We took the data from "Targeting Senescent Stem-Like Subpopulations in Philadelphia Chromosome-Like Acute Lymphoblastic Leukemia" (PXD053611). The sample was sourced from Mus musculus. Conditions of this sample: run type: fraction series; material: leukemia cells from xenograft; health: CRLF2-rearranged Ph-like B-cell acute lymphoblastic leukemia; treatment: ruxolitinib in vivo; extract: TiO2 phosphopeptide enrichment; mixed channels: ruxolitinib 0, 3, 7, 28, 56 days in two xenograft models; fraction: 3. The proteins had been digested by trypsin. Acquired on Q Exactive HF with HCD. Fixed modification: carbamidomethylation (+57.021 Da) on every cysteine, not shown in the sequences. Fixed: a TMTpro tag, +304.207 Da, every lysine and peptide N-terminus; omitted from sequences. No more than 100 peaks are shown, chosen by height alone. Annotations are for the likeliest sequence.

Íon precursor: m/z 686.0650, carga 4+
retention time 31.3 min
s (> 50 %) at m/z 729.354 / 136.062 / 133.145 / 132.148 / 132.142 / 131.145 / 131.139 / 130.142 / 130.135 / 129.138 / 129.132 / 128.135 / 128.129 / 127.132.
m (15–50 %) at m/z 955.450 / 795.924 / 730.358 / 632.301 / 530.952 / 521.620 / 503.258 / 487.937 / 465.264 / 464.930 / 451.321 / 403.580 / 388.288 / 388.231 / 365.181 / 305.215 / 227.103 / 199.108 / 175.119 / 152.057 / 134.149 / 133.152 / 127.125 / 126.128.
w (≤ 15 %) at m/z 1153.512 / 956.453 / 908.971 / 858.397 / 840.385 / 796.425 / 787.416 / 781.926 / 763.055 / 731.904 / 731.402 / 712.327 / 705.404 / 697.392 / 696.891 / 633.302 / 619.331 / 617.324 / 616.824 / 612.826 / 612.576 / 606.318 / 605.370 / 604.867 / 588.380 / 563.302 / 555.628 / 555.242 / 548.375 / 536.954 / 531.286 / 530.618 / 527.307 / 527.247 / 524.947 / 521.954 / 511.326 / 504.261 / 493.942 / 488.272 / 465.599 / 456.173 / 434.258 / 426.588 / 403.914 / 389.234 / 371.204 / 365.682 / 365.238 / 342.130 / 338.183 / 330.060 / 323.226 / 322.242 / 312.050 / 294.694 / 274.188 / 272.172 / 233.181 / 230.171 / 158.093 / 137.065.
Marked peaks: 729.354 y6+; 129.138 reporter ion; 130.135 reporter ion; 131.145 reporter ion; 130.142 reporter ion; 128.129 reporter ion; 131.139 reporter ion; 128.135 reporter ion; 127.132 reporter ion; 129.132 reporter ion; 132.142 reporter ion; 133.145 reporter ion; 132.148 reporter ion; 133.152 reporter ion; 134.149 reporter ion; 388.231 y3+; 126.128 reporter ion; 127.125 reporter ion; 730.358 y6+ 13C; 175.119 y1+; 955.450 y8+; 403.580 b5+++; 503.258 y4+; 305.215 tag ion; 365.181 y6++; 632.301 y5+; 696.891 b7-H3PO4++; 956.453 y8+ 13C; 403.914 b5+++ 13C; 604.867 b5++; 365.238 b4+++; 840.385 y7-H2O+; 697.392 b7-H3PO4++ 13C; 342.130 internal PED; 858.397 y7+; 712.327 y6-NH3+; 555.242 internal PEDNV; 1153.512 y10-H3PO4+; 456.173 internal PEDN; 274.188 y2+; 371.204 y3-NH3+; 365.682 y6++ 13C; 633.302 y5+ 13C; 504.261 y4+ 13C; 389.234 y3+ 13C; 605.370 b5++ 13C; 158.093 y1-NH3+
Best match: RKAEDS(+79.97)DS(+79.97)EPEPEDNVR (99%)
Mods: phosphorylation on S6 and phosphorylation on S8; Formula: C94[13C]14H177N27[15N]4O47P2; Calculated mass: 2740.2239 Da; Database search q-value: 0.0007; Protein match: 5'-3' exoribonuclease 2 (Xrn2, Q9DBR1); Protein's organism: Mus musculus; Residues whose order the peaks leave open: R1-E4, S6-E9